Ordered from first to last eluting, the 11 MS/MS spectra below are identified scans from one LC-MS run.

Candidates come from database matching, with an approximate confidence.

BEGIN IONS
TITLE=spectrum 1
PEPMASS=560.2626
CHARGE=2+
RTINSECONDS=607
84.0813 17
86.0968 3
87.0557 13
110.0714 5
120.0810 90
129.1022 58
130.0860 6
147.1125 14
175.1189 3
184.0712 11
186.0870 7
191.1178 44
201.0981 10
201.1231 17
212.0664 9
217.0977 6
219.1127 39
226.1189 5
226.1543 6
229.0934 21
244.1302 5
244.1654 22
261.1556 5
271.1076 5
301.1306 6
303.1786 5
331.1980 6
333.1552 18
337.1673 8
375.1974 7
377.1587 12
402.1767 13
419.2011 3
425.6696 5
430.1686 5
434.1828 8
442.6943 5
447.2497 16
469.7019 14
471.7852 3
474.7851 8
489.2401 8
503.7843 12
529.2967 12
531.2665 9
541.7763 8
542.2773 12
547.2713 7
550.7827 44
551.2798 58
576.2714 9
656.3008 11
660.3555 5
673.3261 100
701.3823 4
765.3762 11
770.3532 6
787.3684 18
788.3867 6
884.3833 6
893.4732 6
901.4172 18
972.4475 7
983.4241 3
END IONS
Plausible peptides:
- FANNPSNNNK, 0.99
Fragment assignments:
ion	m/z
Imm-K-NH3	84.0813
Imm-N	87.0557
Imm-F	120.0810
y1-H2O	129.1022
y1-NH3	130.0860
y1	147.1125
int. AN	186.0870
a2	191.1178
int. NN-CO	201.0981
b2	219.1127
int. NN	229.0934
y2-NH3	244.1302
y2	261.1556
b3	333.1552
y6^2	337.1673
y3	375.1974
b4-NH3	430.1686
y8-NH3^2	442.6943
y4	489.2401
y5	576.2714
y6-NH3	656.3008
y6	673.3261
y7	787.3684
y8-NH3	884.3833
y8	901.4172
y9	972.4475

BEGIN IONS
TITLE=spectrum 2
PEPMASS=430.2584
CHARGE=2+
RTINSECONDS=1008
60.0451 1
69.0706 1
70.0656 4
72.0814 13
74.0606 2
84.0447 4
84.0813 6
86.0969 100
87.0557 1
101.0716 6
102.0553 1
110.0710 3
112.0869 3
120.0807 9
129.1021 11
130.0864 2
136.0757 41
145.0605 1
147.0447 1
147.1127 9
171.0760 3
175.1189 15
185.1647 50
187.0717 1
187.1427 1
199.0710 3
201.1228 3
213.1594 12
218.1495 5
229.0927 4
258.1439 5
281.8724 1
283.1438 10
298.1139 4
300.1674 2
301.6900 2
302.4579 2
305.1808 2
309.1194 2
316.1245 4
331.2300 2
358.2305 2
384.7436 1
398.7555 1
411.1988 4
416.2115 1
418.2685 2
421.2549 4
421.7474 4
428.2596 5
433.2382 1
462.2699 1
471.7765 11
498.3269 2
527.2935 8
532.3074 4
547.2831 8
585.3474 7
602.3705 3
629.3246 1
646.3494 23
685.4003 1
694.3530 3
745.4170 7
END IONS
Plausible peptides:
- IVNNSIAK picked at isotope +1, 0.90
- SGISAIRR, 0.05
Fragment assignments under the best match:
ion	m/z
Imm-S	60.0451
Imm-V	72.0814
Imm-K-NH3	84.0813
Imm-L/I	86.0969
Imm-N	87.0557
y1-H2O	129.1021
y1-NH3	130.0864
y1	147.1127
a2	185.1647
y2-NH3	201.1228
b2	213.1594
y2	218.1495
int. NN	229.0927
y5-NH3^2	258.1439
int. NNS-H2O	298.1139
int. NNS	316.1245
y3	331.2300
y4	418.2685
y5	532.3074
y6-NH3	629.3246
y6	646.3494
y7	745.4170
Probable second peptide in the scan: YFNQGTK [z=2] - y3 305.1808, y4 433.2382, y5 547.2831, y6 694.3530

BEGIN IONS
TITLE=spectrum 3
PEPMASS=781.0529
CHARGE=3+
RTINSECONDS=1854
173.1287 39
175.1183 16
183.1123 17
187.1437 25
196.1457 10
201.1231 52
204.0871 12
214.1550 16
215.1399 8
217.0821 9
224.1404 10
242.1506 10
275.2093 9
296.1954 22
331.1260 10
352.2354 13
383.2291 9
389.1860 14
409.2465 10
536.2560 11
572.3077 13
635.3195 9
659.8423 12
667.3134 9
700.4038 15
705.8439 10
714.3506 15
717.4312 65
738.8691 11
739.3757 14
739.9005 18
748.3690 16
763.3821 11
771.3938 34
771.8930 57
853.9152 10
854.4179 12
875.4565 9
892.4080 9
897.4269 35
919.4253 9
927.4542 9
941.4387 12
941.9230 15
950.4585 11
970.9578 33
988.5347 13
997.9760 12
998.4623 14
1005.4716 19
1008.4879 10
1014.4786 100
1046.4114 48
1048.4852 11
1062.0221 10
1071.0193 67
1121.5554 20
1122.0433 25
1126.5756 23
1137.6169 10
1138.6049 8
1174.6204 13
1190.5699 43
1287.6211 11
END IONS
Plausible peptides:
- VTISFSTEHSDKGHDKYYVK, 0.99
Fragment assignments:
ion	m/z
a2	173.1287
b2-H2O	183.1123
int. TI-CO	187.1437
b2	201.1231
int. TI	215.1399
b3-H2O	296.1954
b4-H2O	383.2291
y3	409.2465
b10-H2O^2	536.2560
y4	572.3077
y5	700.4038
y18^3	714.3506
y12^2	738.8691
y12^2 M+1	739.3757
y14^2	853.9152
y14^2 M+1	854.4179
y15^2	897.4269
y16^2	970.9578
y17-H2O^2	1005.4716
y17^2	1014.4786
b18^2	1048.4852
y18-H2O^2	1062.0221
y18^2	1071.0193
y19^2	1121.5554
y9	1137.6169

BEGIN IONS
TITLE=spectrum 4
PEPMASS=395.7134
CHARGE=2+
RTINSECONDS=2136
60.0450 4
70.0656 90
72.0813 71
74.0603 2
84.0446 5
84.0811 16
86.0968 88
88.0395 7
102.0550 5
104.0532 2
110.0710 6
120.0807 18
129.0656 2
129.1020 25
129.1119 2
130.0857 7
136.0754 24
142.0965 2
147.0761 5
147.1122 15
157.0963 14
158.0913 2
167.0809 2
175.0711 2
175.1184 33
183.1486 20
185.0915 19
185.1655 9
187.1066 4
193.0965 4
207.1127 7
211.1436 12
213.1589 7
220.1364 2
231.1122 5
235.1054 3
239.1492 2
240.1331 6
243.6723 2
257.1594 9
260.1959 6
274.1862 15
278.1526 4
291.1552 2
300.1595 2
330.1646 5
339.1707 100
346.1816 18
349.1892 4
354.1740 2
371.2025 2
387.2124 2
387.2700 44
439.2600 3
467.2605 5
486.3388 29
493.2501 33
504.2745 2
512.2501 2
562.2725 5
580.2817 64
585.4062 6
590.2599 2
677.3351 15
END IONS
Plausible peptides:
- LPSFGNR, 0.99
Fragment assignments:
ion	m/z
Imm-S	60.0450
Imm-P	70.0656
Imm-L/I	86.0968
Imm-F	120.0807
Imm-R	129.1119
int. PS-CO	157.0963
y1-NH3	158.0913
int. PS-H2O	167.0809
y1	175.1184
a2	183.1486
int. PS	185.0915
int. SF-CO	207.1127
b2	211.1436
int. SF	235.1054
y6-H2O^2	330.1646
y6^2	339.1707
y3	346.1816
y4	493.2501
y5-H2O	562.2725
y5	580.2817
y6	677.3351

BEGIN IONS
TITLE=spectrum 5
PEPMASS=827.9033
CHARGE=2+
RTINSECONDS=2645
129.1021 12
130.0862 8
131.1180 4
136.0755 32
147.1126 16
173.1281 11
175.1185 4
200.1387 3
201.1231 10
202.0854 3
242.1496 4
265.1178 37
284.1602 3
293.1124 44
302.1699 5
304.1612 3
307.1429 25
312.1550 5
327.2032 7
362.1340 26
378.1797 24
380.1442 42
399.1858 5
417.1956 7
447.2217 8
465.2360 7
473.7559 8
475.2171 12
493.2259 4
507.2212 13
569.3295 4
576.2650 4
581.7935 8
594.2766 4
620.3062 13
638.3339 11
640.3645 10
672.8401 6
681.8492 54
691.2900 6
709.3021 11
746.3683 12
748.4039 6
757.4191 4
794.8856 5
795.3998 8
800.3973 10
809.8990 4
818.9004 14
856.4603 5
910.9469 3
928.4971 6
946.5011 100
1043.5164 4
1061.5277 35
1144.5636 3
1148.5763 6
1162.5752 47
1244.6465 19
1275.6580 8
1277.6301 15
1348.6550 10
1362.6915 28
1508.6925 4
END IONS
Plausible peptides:
- YESLTDPTKLEAC(cam)K, 0.99
Fragment assignments:
ion	m/z
y1-H2O	129.1021
y1-NH3	130.0862
Imm-Y	136.0755
y1	147.1126
int. SL-CO	173.1281
int. SL	201.1231
a2	265.1178
int. SLT-H2O	284.1602
b2	293.1124
int. SLT	302.1699
y2	307.1429
int. PTK	327.2032
b3-H2O	362.1340
y3	378.1797
b3	380.1442
int. SLTD	417.1956
y8-NH3^2	465.2360
y8^2	473.7559
b4-H2O	475.2171
b4	493.2259
y4	507.2212
int. PTKLE	569.3295
b5-H2O	576.2650
y10^2	581.7935
b5	594.2766
y5	620.3062
y11^2	638.3339
int. PTKLEA	640.3645
y12-H2O^2	672.8401
y12^2	681.8492
b6-H2O	691.2900
b6	709.3021
y13^2	746.3683
y6	748.4039
p-H2O^2	818.9004
y8-H2O	928.4971
y8	946.5011
y9-H2O	1043.5164
y9	1061.5277
y10-H2O	1144.5636
b10	1148.5763
y10	1162.5752
y11	1275.6580
b11	1277.6301
b12	1348.6550
y12	1362.6915
b13	1508.6925

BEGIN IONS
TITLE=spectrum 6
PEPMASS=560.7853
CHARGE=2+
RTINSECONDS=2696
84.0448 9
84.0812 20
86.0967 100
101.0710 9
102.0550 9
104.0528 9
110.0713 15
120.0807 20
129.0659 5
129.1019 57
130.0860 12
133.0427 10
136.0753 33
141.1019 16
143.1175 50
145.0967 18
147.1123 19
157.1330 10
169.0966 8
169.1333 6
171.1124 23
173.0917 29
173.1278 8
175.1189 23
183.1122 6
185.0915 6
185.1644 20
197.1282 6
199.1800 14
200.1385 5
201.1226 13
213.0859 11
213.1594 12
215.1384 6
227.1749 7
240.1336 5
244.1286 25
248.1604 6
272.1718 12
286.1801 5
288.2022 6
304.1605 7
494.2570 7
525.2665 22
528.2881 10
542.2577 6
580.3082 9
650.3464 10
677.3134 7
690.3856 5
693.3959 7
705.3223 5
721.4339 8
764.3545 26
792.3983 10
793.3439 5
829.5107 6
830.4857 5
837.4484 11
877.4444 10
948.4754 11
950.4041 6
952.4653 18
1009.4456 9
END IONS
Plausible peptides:
- TAAISFEEPR, 0.99
Fragment assignments:
ion	m/z
Imm-E-H2O	84.0448
Imm-L/I	86.0967
Imm-E	102.0550
Imm-F	120.0807
a2	145.0967
b2	173.0917
y1	175.1189
b3	244.1286
y2	272.1718
y6	764.3545
y7	877.4444
y8	948.4754

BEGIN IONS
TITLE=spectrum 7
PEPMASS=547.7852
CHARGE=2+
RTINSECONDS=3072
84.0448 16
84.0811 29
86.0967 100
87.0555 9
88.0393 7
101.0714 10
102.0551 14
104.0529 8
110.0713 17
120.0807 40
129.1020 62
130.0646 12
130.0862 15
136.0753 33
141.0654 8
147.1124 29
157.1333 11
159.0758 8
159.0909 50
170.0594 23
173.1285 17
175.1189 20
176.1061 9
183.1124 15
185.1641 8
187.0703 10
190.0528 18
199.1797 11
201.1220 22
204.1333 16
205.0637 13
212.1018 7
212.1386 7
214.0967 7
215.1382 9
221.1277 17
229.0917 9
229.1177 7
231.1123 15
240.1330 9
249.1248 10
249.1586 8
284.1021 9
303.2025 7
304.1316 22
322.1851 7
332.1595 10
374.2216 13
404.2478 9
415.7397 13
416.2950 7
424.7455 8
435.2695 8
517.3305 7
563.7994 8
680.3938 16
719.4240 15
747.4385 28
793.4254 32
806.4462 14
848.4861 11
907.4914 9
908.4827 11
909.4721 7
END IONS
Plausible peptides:
- WNGGYLTVGK, 0.99
Fragment assignments:
ion	m/z
Imm-K-NH3	84.0811
Imm-L/I	86.0967
Imm-N	87.0555
y1-H2O	129.1020
y1-NH3	130.0862
Imm-Y	136.0753
y1	147.1124
Imm-W	159.0909
y2	204.1333
int. NGG	229.0917
b2-NH3	284.1021
y3	303.2025
y4	404.2478
y5	517.3305
y6	680.3938
y9	908.4827

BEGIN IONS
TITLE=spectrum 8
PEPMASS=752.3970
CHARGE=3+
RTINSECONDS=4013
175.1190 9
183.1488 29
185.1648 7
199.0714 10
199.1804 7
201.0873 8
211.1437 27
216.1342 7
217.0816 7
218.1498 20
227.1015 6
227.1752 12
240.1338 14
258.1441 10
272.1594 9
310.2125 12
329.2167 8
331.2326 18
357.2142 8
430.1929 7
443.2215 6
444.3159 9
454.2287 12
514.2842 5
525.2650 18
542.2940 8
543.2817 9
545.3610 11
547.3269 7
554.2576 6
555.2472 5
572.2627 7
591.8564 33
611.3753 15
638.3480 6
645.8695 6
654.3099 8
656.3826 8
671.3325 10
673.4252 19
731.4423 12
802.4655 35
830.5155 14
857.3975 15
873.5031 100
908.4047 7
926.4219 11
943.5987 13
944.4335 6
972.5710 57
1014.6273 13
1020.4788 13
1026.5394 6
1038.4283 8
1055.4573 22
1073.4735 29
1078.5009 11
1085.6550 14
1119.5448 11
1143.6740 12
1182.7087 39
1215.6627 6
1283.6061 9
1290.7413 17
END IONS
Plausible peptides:
- VSAVNAEGESEPLVAEQTIIAK, 0.99
Fragment assignments:
ion	m/z
int. PL-CO	183.1488
int. ES-H2O	199.0714
int. II-CO	199.1804
int. AE	201.0873
int. PL	211.1437
int. ES	217.0816
y2	218.1498
int. EP	227.1015
int. II	227.1752
b3-H2O	240.1338
b3	258.1441
int. PLV	310.2125
a4	329.2167
y3	331.2326
b4	357.2142
int. AEQT	430.1929
y4	444.3159
b5-NH3	454.2287
b6-NH3	525.2650
b6	542.2940
y5	545.3610
y11^2	591.8564
int. PLVAEQ	638.3480
b7-NH3	654.3099
y12^2	656.3826
b7	671.3325
y6	673.4252
y7	802.4655
b9	857.3975
y8	873.5031
b10-H2O	926.4219
b10	944.4335
y9	972.5710
y20-NH3^2	1026.5394
b11-H2O	1055.4573
b11	1073.4735
y10	1085.6550
y11	1182.7087
b13	1283.6061

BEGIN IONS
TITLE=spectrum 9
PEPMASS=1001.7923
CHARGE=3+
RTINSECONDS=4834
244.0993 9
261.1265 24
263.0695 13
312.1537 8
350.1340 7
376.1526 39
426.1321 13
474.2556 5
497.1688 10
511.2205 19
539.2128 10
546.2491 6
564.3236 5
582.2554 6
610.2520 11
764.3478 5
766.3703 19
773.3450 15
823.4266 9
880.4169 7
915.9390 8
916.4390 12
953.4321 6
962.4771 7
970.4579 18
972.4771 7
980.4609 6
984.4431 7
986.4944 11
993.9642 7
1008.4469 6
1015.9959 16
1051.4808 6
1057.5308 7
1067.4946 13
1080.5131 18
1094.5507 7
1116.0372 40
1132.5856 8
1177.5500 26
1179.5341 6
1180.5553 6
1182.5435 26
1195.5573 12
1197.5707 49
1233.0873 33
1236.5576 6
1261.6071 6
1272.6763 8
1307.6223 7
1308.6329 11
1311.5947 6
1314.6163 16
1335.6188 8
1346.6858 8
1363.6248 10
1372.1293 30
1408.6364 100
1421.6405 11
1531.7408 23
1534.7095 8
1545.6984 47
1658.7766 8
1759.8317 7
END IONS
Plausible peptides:
- LM(ox)DYAYAESLATIHPEPDNYEEFIR, 0.99
Fragment assignments:
ion	m/z
b2	261.1265
int. M(ox)D	263.0695
b3-CH4SO	312.1537
int. DYA	350.1340
b3	376.1526
int. M(ox)DY	426.1321
int. M(ox)DYA	497.1688
a4	511.2205
b4	539.2128
a5	582.2554
b5	610.2520
y12-H2O^2	764.3478
y12^2	773.3450
y14^2	880.4169
y15^2	915.9390
y15^2 M+1	916.4390
y7-NH3	953.4321
y7	970.4579
y16^2	972.4771
p-CH4SO^3	980.4609
b18-H2O^2	1008.4469
y17^2	1015.9959
y8-H2O	1067.4946
y18^2	1080.5131
y19^2	1116.0372
b11-CH4SO	1180.5553
y9	1182.5435
y20^2	1197.5707
y21^2	1233.0873
y10	1311.5947
y22^2	1314.6163
y23-NH3^2	1363.6248
y23^2	1372.1293
y11	1408.6364
b14-CH4SO	1531.7408
y12	1545.6984
y13	1658.7766
y14	1759.8317

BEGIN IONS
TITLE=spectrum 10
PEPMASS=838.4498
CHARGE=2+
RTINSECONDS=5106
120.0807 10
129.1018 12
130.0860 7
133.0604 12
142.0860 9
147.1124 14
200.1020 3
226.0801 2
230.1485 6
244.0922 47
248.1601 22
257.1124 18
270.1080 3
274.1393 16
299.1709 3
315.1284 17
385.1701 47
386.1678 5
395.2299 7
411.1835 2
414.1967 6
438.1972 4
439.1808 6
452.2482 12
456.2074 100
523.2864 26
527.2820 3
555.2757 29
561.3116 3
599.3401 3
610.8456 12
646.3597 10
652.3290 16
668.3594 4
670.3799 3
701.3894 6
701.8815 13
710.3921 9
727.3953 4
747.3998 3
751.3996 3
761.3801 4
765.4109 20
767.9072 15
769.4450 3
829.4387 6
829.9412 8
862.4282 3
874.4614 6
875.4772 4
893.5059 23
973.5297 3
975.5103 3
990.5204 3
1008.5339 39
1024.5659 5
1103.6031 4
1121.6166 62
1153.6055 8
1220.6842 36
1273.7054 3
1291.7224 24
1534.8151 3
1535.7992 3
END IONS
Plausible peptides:
- (ac)-VDQAVLDKLEAGFTK, 0.99
Fragment assignments:
ion	m/z
Imm-F	120.0807
y1-H2O	129.1018
y1-NH3	130.0860
b1	142.0860
y1	147.1124
int. QA	200.1020
y2-H2O	230.1485
int. DQ	244.0922
y2	248.1601
b2	257.1124
int. QAV	299.1709
int. DQA	315.1284
b3	385.1701
y3	395.2299
int. DQAV	414.1967
b4-H2O	438.1972
b4-NH3	439.1808
y4	452.2482
b4	456.2074
y5	523.2864
a5	527.2820
b5	555.2757
y10^2	561.3116
y11^2	610.8456
y12^2	646.3597
y6	652.3290
b6	668.3594
y13-H2O^2	701.3894
y13-NH3^2	701.8815
y13^2	710.3921
y7-H2O	747.3998
y7	765.4109
y14^2	767.9072
p-H2O^2	829.4387
p-H2O^2 M+1	829.9412
y8	893.5059
y9-H2O	990.5204
y9	1008.5339
b9	1024.5659
y10-H2O	1103.6031
y10	1121.6166
b10	1153.6055
y11	1220.6842
y12-H2O	1273.7054
y12	1291.7224
y14	1534.8151

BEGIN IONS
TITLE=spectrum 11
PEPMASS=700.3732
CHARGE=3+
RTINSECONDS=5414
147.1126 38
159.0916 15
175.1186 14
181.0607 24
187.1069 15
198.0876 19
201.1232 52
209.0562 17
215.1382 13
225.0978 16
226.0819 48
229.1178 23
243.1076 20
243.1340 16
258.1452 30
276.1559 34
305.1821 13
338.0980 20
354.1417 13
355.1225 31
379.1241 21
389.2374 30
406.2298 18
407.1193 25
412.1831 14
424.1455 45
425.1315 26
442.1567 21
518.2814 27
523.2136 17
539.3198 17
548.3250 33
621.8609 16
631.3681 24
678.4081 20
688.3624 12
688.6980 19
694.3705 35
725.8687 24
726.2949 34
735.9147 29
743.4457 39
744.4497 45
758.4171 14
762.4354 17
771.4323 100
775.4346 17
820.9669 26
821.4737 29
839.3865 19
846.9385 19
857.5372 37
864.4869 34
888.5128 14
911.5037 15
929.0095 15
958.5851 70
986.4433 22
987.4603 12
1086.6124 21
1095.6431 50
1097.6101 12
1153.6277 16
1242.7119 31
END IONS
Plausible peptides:
- QNESVADIFHTLLIEIEK, 0.99
Fragment assignments:
ion	m/z
y1	147.1126
int. SV	187.1069
int. DI-CO	201.1232
int. TL	215.1382
b2-H2O	225.0978
b2-NH3	226.0819
int. DI	229.1178
b2	243.1076
int. IE	243.1340
y2-H2O	258.1452
y2	276.1559
b3-H2O	354.1417
b3-NH3	355.1225
y3	389.2374
b4-NH3	442.1567
y4	518.2814
y9-H2O^2	539.3198
y9^2	548.3250
y10^2	621.8609
y5	631.3681
y11^2	678.4081
p-H2O^3	694.3705
b13-H2O^2	725.8687
y12^2	735.9147
y6	744.4497
y13-H2O^2	762.4354
y13^2	771.4323
y14^2	820.9669
y14^2 M+1	821.4737
b8-H2O	839.3865
b15-H2O^2	846.9385
y7	857.5372
y15^2	864.4869
y16^2	929.0095
y8	958.5851
y9	1095.6431
y10	1242.7119

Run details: Species of origin: Nasonia vitripennis. Digestion protease: trypsin. Spectra were acquired on Q Exactive HF.